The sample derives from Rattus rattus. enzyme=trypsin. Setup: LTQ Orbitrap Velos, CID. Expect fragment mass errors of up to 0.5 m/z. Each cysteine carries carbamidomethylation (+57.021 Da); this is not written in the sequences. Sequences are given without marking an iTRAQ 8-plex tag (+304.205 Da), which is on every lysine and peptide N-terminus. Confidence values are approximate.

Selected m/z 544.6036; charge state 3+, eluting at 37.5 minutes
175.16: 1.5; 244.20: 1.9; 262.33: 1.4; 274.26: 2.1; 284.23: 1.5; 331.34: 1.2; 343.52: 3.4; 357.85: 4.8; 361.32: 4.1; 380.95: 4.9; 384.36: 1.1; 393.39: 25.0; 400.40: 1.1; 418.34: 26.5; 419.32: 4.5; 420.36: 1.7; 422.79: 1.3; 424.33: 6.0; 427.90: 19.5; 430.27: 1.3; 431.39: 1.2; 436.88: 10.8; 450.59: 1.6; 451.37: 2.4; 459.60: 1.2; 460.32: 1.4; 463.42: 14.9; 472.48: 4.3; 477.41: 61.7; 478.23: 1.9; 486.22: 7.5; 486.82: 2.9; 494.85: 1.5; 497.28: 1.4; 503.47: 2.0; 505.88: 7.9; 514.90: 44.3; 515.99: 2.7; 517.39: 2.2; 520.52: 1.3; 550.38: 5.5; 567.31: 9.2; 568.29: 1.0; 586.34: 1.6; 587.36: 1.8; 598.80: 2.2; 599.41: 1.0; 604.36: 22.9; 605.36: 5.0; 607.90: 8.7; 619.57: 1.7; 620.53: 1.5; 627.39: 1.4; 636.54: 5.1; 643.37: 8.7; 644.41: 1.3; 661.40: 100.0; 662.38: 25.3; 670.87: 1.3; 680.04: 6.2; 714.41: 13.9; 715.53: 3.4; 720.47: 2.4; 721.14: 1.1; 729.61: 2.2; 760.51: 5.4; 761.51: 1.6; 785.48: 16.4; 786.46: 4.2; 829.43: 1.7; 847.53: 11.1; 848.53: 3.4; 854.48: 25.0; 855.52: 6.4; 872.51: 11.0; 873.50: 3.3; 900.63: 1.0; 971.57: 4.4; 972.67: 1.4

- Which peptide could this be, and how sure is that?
  #1 DM[Oxidation]FASVGADGSVR | 0.99

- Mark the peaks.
  y2+ at 274.26, y3+ at 361.32, y8++ at 380.95, b4++ at 393.39, y4+ at 418.34, y4+ 13C at 419.32, y9++ at 424.33, b5++ at 436.88, b6-H2O++ at 477.41, b7-H2O++ at 505.88, b7++ at 514.90, b2+ at 567.31, b2+ 13C at 568.29, y6+ at 604.36, y6+ 13C at 605.36, b9++ at 607.90, b10++ at 636.54, y7-H2O+ at 643.37, y7-H2O+ 13C at 644.41, y7+ at 661.40, y7+ 13C at 662.38, b11++ at 680.04, b3+ at 714.41, b3+ 13C at 715.53, b12-H2O++ at 720.47, b12++ at 729.61, y8+ at 760.51, y8+ 13C at 761.51, b4+ at 785.48, b4+ 13C at 786.46, y9+ at 847.53, y9+ 13C at 848.53, b5-H2O+ at 854.48, b5-H2O+ 13C at 855.52, b5+ at 872.51, b5+ 13C at 873.50, b6+ at 971.57, b6+ 13C at 972.67

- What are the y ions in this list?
  y2, y3, y4, y6, y7, y8 and y9.